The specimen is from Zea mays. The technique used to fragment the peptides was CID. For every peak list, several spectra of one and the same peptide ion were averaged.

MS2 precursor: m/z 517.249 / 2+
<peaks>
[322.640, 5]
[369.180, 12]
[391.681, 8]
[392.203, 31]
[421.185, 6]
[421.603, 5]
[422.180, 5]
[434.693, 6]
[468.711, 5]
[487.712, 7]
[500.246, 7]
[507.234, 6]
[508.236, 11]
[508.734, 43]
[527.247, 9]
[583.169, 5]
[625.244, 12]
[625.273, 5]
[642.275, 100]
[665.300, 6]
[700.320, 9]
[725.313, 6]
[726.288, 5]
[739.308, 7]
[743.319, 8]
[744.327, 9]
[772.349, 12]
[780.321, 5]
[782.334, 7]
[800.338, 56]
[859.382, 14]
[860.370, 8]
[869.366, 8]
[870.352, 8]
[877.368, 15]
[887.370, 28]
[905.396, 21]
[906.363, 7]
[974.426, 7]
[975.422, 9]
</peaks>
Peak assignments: 392.203 y4; 507.234 y5; 665.300 y7; 780.321 y8; 877.368 y9; 369.180 b3; 527.247 b5; 642.275 b6; 743.319 b7; 800.338 b8; 887.370 b9; 859.382 y9-H2O; 625.244 b6-NH3; 725.313 b7-H2O; 726.288 b7-NH3; 782.334 b8-H2O; 869.366 b9-H2O; 870.352 b9-NH3; 772.349 a8; 508.236 parent-H2O^2; 508.734 parent-NH3^2; 860.370 y9-H2O 13C
Likeliest peptide: RPDSADTGSK (confident, 99%)
Calculated mass: 1032.4836 Da